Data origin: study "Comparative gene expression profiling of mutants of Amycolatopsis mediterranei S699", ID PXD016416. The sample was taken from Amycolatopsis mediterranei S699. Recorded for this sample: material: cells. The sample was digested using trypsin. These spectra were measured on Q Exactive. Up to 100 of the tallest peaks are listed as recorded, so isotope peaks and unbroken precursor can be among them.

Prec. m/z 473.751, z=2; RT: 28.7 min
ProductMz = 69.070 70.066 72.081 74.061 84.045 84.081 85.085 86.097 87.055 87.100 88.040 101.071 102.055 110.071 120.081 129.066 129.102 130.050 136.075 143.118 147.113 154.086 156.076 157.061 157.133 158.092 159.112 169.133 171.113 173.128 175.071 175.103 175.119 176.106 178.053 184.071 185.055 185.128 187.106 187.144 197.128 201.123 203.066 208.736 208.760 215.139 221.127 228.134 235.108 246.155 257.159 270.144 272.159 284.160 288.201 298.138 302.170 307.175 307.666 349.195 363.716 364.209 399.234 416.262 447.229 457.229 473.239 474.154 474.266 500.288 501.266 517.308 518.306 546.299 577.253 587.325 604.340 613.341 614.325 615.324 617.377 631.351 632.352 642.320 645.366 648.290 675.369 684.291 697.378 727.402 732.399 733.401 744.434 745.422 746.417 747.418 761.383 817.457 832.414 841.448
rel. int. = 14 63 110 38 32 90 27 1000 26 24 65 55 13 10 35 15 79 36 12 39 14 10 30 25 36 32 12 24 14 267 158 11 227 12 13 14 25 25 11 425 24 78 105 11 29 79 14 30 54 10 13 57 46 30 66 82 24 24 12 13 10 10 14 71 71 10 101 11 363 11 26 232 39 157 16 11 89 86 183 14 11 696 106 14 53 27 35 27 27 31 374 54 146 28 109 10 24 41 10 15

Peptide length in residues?
The peptide has 8 residues.

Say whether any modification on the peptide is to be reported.
No, none to report.

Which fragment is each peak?
175.119 is y1 +R, 288.201 is y2 +L, 416.262 is y3 +Q, 517.308 is y4 +T, 631.351 is y5 +N, 744.434 is y6 +I, 203.066 is b2 +DS, 158.092 is y1-NH3, 399.234 is y3-NH3, 613.341 is y5-H2O, 614.325 is y5-NH3, 307.175 is y5-H2O²⁺, 307.666 is y5-NH3²⁺, 727.402 is y6-NH3, 363.716 is y6-H2O²⁺, 364.209 is y6-NH3²⁺, 185.055 is b2-H2O, 298.138 is b3-H2O, 88.040 is a1, 175.071 is a2, 228.134 is internal IN, 74.061 is imm(T), 84.045 is imm(Q-NH3), 86.097 is imm(L/I), 87.055 is imm(N), 101.071 is imm(Q), 87.100 is imm(L/I) M+1, 518.306 is y4 M+1, 615.324 is y5-NH3 M+1, 632.352 is y5 M+1

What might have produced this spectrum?
DSINTQLR (0.99)
Looks chimeric with: SLTVVTNGR, 2+, precursor 473.77. Ions: 201.123 is b2, 302.170 is b3, 447.229 is y4, 546.299 is y5, 645.366 is y6, 746.417 is y7